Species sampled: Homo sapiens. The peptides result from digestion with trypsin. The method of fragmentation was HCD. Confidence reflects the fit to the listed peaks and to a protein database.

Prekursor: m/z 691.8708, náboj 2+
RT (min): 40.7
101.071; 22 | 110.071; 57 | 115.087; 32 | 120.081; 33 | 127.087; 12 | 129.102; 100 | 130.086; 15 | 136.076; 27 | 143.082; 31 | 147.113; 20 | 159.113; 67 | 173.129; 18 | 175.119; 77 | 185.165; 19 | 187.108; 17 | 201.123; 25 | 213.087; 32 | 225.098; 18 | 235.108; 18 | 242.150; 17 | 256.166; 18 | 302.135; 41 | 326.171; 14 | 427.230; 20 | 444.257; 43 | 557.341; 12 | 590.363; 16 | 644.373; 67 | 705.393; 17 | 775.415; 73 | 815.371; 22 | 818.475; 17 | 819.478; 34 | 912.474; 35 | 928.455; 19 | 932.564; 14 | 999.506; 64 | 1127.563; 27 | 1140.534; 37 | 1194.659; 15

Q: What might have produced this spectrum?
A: [+43.0058]-VLQSHMSLPATR, firm, 99%

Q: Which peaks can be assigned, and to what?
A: 101.071 Q immonium, 110.071 H immonium, 115.087 a1, 143.082 b1, 173.129 SL-CO internal, 175.119 y1, 201.123 SL internal, 225.098 SH internal, 242.150 LQ internal, 256.166 b2, 427.230 y4-NH3, 444.257 y4, 557.341 y5, 644.373 y6, 775.415 y7, 912.474 y8, 999.506 y9, 1127.563 y10